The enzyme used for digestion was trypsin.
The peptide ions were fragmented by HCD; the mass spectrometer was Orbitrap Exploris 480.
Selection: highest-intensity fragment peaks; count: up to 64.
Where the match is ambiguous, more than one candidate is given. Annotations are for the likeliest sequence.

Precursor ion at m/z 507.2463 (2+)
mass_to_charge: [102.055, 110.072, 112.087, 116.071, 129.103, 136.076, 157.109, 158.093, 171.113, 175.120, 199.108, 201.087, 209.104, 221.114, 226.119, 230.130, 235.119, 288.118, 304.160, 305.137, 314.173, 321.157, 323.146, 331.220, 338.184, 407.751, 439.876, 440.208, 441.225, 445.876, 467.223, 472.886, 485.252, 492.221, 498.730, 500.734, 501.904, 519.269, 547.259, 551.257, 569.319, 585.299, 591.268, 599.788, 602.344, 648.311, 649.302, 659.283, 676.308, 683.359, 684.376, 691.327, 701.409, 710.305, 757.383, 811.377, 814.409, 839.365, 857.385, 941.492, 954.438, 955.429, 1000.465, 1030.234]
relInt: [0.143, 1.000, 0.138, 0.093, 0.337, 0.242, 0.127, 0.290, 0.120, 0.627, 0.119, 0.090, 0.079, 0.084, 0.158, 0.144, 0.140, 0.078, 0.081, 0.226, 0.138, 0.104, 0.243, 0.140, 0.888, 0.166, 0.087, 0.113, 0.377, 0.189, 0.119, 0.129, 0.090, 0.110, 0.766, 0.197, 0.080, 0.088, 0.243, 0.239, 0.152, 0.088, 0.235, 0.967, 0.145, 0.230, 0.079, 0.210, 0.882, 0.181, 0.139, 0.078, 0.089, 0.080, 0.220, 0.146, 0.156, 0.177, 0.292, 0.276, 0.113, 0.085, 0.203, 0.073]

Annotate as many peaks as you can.
mz,ion
102.06,imm E
112.09,imm R-NH3
136.08,imm Y
157.11,y1-H2O
158.09,y1-NH3
175.12,y1
321.16,y2-NH3
338.18,y2
467.22,y3
498.73,parent-NH3++
519.27,a4
547.26,b4
648.31,a5
659.28,b5-NH3
676.31,b5
710.31,y5
811.38,a6
839.37,b6
857.39,y6

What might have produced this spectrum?
RFNEEYR (high, 99%)

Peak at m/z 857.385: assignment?
Ion: y6. m/z: 857.385. Corresponds to the last 6 residues (FNEEYR), charge 1+.